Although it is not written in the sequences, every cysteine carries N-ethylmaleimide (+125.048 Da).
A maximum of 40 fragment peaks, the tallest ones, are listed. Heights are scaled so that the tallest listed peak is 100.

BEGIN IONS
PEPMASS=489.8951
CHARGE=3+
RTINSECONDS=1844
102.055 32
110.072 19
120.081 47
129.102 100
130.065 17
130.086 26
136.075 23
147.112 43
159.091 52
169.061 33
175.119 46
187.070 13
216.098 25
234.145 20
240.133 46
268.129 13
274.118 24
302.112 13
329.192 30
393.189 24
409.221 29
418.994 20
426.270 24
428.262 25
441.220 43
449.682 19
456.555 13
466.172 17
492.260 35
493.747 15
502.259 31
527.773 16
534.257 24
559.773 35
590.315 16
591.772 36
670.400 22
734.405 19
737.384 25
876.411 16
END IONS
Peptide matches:
1. EGVDWM(+15.99)NKVM(+15.99)AR (0.99)
Modified residues: oxidation on M6 and oxidation on M10; Chemical formula: C61H98N18O20S2; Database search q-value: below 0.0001; Observed mass: 1466.663 Da
Fragment assignments: 175.12 y1 | 393.19 y3 | 492.26 y4 | 734.41 y6 | 441.22 y7(2+) | 534.26 y8(2+) | 591.77 y9(2+) | 187.07 b2 | 329.19 y3-64 | 428.26 y4-64 | 670.40 y6-64 | 409.22 y7-64(2+) | 502.26 y8-64(2+) | 559.77 y9-64(2+) | 169.06 b2-18 | 268.13 b3-18 | 102.06 a1 | 159.09 imm W

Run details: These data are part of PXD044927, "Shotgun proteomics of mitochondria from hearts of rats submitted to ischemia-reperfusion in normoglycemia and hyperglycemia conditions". Taxonomy: Rattus norvegicus. The protease used was trypsin. The instrument in this experiment was Q Exactive HF.